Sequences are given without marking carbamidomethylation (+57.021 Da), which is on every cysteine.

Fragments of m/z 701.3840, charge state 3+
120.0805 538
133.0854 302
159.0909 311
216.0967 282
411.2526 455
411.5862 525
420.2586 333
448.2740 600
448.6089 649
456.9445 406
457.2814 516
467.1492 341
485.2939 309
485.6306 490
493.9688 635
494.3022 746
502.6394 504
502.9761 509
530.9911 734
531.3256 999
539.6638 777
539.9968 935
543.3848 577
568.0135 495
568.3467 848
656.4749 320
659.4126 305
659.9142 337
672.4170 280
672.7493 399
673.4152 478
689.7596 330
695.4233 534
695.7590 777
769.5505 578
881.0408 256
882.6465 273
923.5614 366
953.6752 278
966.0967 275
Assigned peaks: 543.3848 -> y5+; 656.4749 -> y6+; 769.5505 -> y7+; 882.6465 -> y8+; 953.6752 -> y9+
Interpretation: LNDCSCLASQAILLGILLK (confidence 90%)
Mass error: +1.3 ppm | Share of listed intensity explained: 10% | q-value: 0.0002 | Protein match: Phosphorylase b kinase regulatory subunit beta (PHKB, Q93100) | Protein positions: 731-749 | Observed mass: 2101.130 Da | Residues the ladder does not order: L1-Q10, G15-K19

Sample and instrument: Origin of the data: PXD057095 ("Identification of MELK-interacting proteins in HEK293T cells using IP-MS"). The sample under study is from Homo sapiens. Conditions of this sample: strain: HEK293T; material: cell lysate; extract: anti-FLAG immunoprecipitate, 3×FLAG peptide eluate; time: 48 h after transfection. Peptides were generated by digestion with trypsin. Acquisition: HCD on Q Exactive HF.